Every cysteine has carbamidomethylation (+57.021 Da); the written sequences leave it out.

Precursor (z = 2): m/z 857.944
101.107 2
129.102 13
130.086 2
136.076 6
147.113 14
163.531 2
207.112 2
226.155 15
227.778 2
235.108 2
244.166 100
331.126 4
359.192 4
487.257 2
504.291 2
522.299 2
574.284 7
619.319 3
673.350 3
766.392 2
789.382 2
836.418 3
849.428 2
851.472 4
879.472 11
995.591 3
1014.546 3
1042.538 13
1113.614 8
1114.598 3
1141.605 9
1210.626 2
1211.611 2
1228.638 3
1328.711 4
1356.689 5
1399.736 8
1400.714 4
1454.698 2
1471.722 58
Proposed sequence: AYLRDFIYVSQDPK
Probability correct: 99%
Modified residues: none; Monoisotopic mass: 1713.8726 Da; Share of listed intensity explained: 90%; Bonds covered: 11 of 13; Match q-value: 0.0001; Source protein: Trifunctional enzyme subunit beta, mitochondrial (Hadhb, Q99JY0); Protein positions: 336-349; Protein's organism: Mus musculus; Stretches of unproven order: A1-Y2, L3-R4
Fragment ions: 244.166 [y2] | 1471.722 [b12] | 226.155 [y2-H2O] | 147.113 [y1] | 1042.538 [b8] | 129.102 [y1-H2O] | 879.472 [b7] | 1141.605 [b9] | 1113.614 [a9] | 574.284 [y5] | 136.076 [imm. Y] | 1356.689 [b11] | 359.192 [y3] | 331.126 [int. SQD] | 851.472 [a7] | 619.319 [b5] | 673.350 [y6] | 1014.546 [a8] | 836.418 [y7] | 1228.638 [b10] | 235.108 [b2] | 207.112 [a2] | 101.107 [imm. K] | 766.392 [b6] | 487.257 [y4] | 849.428 [p-NH3++] | 130.086 [y1-NH3] | 1454.698 [b12-NH3] | 504.291 [b4] | 1210.626 [b10-H2O]

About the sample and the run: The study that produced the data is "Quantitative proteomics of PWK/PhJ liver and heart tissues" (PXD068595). The specimen is from Mus musculus. Sample details: strain: PWK/PhJ; material: heart. Protease for the digest: trypsin. Note that the data were acquired on Orbitrap Exploris 480 with HCD fragmentation.